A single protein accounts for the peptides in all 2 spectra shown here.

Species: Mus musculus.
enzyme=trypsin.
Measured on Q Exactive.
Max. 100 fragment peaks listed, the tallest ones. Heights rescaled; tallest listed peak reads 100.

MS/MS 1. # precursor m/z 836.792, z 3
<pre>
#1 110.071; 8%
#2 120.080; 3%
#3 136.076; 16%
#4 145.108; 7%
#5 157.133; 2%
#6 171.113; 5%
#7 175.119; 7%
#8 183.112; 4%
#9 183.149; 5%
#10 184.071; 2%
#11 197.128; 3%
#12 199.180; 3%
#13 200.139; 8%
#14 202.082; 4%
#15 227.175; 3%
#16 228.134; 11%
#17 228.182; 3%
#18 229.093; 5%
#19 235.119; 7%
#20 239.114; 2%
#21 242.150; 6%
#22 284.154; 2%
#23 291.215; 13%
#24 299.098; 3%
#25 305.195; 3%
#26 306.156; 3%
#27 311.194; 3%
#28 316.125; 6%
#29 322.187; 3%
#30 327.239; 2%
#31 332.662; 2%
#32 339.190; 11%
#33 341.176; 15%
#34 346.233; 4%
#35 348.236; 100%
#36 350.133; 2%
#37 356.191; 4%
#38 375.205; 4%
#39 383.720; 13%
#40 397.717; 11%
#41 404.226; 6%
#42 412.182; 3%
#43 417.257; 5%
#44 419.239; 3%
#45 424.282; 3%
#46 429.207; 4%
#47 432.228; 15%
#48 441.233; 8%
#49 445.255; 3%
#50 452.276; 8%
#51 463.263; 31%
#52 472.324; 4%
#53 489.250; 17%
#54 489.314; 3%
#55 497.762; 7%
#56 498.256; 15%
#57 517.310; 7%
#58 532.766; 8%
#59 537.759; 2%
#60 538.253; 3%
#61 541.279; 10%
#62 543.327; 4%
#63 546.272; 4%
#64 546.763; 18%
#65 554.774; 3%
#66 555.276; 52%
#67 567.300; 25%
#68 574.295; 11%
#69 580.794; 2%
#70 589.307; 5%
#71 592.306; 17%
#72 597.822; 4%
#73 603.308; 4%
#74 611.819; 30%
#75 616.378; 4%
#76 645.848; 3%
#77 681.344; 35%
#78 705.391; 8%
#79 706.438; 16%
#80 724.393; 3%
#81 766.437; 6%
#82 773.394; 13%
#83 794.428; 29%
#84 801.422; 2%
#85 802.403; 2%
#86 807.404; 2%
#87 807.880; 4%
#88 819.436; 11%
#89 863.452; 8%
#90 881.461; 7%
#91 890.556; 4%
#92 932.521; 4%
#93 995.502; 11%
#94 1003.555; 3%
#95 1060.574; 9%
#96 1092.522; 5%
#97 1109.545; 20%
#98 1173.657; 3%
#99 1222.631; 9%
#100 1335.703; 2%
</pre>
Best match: [iTRAQ4plex]-GHLDNISNNLLIGAINIEN[Deamidated]GK[iTRAQ4plex] (99%)
Assignments:
ion	m/z
imm. H	110.071
intact tag	145.108
IG internal	171.113
SN-H2O internal	184.071
LL-CO internal	199.180
NI-CO internal	200.139
SN internal	202.082
LL internal	227.175
NI internal	228.134
NN internal	229.093
IGA internal	242.150
b4(2+)	284.154
y1	291.215
a2	311.194
SNN internal	316.125
b5-NH3(2+)	332.662
b2	339.190
b5(2+)	341.176
y2	348.236
GAIN internal	356.191
b6(2+)	397.717
a3	424.282
NISN internal	429.207
b7-H2O(2+)	432.228
b7(2+)	441.233
y3-H2O	445.255
b3	452.276
y3	463.263
b8-H2O(2+)	489.250
b8(2+)	498.256
b9-H2O(2+)	546.272
b9-NH3(2+)	546.763
b9(2+)	555.276
b4	567.300
y4-H2O	574.295
y4	592.306
b10-NH3(2+)	603.308
b10(2+)	611.819
b5	681.344
y5	705.391
a6	766.437
b6	794.428
y6-H2O	801.422
y6-NH3	802.403
y6	819.436
b7-H2O	863.452
b7	881.461
y7	932.521
b8	995.502
y8	1003.555
y9	1060.574
b9-NH3	1092.522
b9	1109.545
y10	1173.657
b10	1222.631
b11	1335.703

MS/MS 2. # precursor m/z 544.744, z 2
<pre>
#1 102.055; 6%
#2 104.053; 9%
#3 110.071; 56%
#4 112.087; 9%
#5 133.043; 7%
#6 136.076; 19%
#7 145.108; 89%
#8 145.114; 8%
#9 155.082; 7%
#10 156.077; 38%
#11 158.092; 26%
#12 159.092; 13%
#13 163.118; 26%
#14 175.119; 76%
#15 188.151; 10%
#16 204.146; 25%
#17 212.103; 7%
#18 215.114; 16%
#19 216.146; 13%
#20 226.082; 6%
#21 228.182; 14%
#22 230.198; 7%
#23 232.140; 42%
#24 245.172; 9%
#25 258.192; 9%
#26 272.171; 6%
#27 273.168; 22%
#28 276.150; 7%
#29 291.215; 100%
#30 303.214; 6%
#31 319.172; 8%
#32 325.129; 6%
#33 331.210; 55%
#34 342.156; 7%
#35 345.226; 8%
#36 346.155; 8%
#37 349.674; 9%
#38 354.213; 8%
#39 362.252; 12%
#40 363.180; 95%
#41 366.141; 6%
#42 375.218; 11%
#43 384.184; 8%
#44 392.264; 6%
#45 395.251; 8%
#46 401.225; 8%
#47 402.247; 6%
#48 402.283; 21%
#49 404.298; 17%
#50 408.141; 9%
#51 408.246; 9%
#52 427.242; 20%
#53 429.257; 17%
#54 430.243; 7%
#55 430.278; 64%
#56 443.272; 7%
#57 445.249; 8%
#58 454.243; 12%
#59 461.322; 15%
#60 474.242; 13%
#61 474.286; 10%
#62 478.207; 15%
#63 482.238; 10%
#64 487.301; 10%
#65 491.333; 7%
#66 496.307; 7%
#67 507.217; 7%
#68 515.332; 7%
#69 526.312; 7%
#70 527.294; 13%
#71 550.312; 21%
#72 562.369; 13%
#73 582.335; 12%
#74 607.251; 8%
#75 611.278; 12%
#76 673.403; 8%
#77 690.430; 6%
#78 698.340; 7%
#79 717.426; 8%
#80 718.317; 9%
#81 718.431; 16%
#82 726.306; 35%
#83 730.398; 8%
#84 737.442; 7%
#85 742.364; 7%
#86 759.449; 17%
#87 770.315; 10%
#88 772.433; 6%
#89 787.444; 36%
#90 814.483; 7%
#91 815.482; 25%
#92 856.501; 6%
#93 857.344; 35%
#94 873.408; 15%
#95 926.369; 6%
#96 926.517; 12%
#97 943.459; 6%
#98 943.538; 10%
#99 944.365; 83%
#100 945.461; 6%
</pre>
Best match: [iTRAQ4plex]-SSYEDMGR (99%)
Assignments:
ion	m/z
imm. E	102.055
imm. M	104.053
imm. R-NH3	112.087
imm. Y	136.076
intact tag	145.108
y1-NH3	158.092
y1	175.119
a1	204.146
y2-NH3	215.114
b1	232.140
b2	319.172
y3-NH3	346.155
y3	363.180
YED internal	408.141
a3	454.243
y4	478.207
b3	482.238
y5	607.251
b4	611.278
b5	726.306
y6	770.315
b6	857.344

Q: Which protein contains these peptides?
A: Aconitate hydratase, mitochondrial (Aco2, Q99KI0).

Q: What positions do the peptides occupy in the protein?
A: SSYEDMGR (388-395), GHLDNISNNLLIGAINIENGK (608-628).

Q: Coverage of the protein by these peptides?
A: 29 out of 780 residues (4%).